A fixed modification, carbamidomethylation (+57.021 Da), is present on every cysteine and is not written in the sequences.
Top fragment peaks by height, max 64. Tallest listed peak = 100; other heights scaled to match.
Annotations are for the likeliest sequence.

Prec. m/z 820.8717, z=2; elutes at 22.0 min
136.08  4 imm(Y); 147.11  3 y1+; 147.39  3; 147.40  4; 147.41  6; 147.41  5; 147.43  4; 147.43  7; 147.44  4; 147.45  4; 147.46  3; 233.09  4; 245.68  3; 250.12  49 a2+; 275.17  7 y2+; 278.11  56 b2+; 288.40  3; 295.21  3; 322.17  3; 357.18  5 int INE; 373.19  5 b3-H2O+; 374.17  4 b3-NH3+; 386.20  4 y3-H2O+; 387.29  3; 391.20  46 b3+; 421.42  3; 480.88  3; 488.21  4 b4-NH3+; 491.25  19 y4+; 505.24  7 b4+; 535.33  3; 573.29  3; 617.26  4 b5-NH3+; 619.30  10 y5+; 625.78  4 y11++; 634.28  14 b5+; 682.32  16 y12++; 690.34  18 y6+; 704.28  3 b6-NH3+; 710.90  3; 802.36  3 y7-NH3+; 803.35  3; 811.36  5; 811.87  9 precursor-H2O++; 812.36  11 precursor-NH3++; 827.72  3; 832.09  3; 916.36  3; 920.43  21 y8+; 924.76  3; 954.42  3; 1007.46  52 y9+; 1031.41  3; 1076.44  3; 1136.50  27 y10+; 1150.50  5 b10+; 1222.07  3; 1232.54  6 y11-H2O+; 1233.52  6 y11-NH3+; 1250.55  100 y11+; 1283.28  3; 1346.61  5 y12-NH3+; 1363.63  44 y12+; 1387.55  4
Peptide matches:
1) NYINESTEAQSEQK 99%
Chemical formula: C67H105N19O29; Calculated monoisotopic mass: 1639.7326 Da; Precursor error: -2.3 ppm; Matched intensity: 83%; Cleavages seen: 10 of 13; Neutral mass: 1639.729 Da

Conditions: Sample conditions: run type: standard. The experiment used HCD for fragmentation. The sample consists of synthetic peptides.